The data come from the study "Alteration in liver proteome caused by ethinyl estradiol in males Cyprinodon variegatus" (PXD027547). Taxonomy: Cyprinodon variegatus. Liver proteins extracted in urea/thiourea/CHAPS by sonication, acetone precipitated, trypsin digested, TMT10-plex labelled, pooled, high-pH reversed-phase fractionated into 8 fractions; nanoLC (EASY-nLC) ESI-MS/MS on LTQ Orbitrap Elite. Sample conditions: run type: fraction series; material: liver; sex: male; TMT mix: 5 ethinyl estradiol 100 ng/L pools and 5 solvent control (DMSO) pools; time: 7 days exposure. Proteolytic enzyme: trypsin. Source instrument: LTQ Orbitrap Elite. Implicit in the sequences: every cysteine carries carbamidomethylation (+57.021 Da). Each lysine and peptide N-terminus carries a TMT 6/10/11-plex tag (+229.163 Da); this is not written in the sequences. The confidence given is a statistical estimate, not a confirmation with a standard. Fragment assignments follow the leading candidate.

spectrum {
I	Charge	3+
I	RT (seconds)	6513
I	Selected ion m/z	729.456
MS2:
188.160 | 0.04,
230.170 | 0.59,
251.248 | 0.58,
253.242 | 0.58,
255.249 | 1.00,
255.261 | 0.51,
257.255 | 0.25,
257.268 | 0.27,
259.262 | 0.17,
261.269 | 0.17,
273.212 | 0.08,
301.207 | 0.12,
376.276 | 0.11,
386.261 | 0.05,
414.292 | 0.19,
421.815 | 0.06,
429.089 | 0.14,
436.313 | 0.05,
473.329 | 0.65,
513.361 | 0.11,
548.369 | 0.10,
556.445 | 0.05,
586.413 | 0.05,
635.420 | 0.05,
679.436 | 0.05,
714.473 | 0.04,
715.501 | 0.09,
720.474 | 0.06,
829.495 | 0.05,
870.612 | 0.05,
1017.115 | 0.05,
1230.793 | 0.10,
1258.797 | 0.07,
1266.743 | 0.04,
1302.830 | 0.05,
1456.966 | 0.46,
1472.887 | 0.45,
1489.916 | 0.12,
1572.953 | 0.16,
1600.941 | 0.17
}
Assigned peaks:
ion	m/z
y1 +K	376.276
y2 +P	473.329
y3 +I	586.413
y4 +Q	714.473
y5 +D	829.495
b1 +A	301.207
b2 +I	414.292
b3 +V	513.361
b4 +K	870.612
b6++ +PQ	548.369
b7 +Y	1258.797
b8++ +V	679.436
b9 +D	1472.887
b10 +Q	1600.941
a1	273.212
a7	1230.793
a10	1572.953
intact tag	230.170
First choice: AIVKPQYVDQIPK (99%)
Modifications: only the fixed ones
Formula: C94[13C]12H175N20[15N]3O25
Monoisotopic mass: 2185.3443 Da
Measured neutral mass: 2185.346 Da